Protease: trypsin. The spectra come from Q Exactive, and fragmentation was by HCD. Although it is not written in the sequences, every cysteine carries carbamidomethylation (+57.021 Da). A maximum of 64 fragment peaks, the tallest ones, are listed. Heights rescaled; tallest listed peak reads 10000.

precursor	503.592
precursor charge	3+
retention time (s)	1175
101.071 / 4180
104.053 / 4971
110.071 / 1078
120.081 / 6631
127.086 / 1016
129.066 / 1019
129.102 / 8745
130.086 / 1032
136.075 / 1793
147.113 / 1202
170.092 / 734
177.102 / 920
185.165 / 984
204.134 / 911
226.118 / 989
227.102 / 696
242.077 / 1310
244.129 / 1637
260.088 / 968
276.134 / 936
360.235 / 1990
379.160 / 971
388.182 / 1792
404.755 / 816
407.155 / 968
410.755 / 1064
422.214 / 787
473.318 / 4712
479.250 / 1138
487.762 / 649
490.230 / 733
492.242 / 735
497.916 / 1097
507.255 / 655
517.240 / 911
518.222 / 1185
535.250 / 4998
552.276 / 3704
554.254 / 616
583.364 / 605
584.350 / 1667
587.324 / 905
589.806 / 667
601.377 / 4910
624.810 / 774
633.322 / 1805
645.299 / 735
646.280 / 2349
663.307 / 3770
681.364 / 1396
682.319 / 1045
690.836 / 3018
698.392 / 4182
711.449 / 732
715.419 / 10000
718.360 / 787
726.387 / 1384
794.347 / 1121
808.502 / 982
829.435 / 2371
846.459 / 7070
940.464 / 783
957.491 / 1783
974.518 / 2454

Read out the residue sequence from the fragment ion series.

With m/z 503.592 and charge 3+, the precursor has a neutral mass of 1507.754 Da.

y ladder as read from the C-terminus, with water plus a proton (19.018) as the base:
y1 147.113: +128.095 = K
y2 204.134: +57.021 = G
y3 360.235: +156.101 = R
y4 473.318: +113.083 = L/I
y5 601.377: +128.059 = Q
y6 715.419: +114.042 = N
y7 846.459: +131.040 = M
y8 974.518: +128.059 = Q
From the final y ion to the full peptide (MH+): 534.24 = an unassigned stretch

b ions read from the N-terminal end; the starting point is a proton (1.007):
b2 244.129: +243.122 = tentatively D + K, or R + S, order unknown
b4 388.182: +144.053 = tentatively G + S, order unknown
b5 535.250: +147.068 = F
b6 663.307: +128.057 = Q
b7 794.347: +131.040 = M

From these steps alone: {243.122}{144.053}FQMNQLRGK. L stands for leucine or isoleucine, which have the same mass.

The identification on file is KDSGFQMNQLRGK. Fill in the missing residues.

Gap 243.122 -> KD (243.122)
Gap 144.053 -> SG (144.053)
The peptide's calculated mass is 1507.757 Da.

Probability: 99%
Identified fragments: immonium Q (101.07) | immonium M (104.05) | immonium F (120.08) | y(1)-H2O (129.10) | y(1)-NH3 (130.09) | y(1) (147.11) | y(2) (204.13) | b(2)-H2O (226.12) | b(2)-NH3 (227.10) | DSG-H2O internal (242.08) | b(2) (244.13) | DSG internal (260.09) | FQ internal (276.13) | y(3) (360.24) | b(4) (388.18) | DSGF internal (407.16) | y(4) (473.32) | y(8)-NH3++ (479.25) | y(8)++ (487.76) | precursor-NH3+++ (497.92) | a(5) (507.26) | b(5)-H2O (517.24) | b(5)-NH3 (518.22) | b(5) (535.25) | y(5)-NH3 (584.35) | y(10)++ (589.81) | y(5) (601.38) | y(11)-NH3++ (624.81) | y(11)++ (633.32) | b(6)-H2O (645.30) | b(6)-NH3 (646.28) | b(6) (663.31) | y(12)-NH3++ (682.32) | y(12)++ (690.84) | y(6)-NH3 (698.39) | y(6) (715.42) | b(7) (794.35) | y(7)-NH3 (829.44) | y(7) (846.46) | y(8)-NH3 (957.49) | y(8) (974.52)